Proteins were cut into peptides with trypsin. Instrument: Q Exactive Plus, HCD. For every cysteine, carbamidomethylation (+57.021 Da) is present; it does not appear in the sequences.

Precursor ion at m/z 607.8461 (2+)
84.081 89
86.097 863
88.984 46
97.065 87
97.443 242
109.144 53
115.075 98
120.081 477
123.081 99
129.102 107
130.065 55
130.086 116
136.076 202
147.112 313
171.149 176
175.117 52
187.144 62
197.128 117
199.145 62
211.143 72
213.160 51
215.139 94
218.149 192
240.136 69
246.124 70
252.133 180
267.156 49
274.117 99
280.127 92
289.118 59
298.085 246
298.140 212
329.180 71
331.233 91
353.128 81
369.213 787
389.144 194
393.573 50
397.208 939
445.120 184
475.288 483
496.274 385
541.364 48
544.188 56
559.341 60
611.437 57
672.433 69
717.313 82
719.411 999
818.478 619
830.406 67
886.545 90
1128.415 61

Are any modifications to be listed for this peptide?
Yes, specifically cyclisation to pyroglutamate on the N-terminus.

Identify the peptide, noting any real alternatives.
(-17.03)-QSVVVLMGSLAK, 0.99

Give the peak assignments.
84.081: imm(K-NH3)
86.097: imm(L/I)
129.102: y1-H2O
130.086: y1-NH3
147.112: y1
171.149: internal VV-CO
199.145: internal VV
213.160: internal VL
218.149: y2
280.127: b3-H2O
298.140: b3
329.180: internal GSLA
331.233: y3
369.213: a4
397.208: b4
475.288: y5
496.274: b5
719.411: y7
818.478: y8

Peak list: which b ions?
b3, b4 and b5.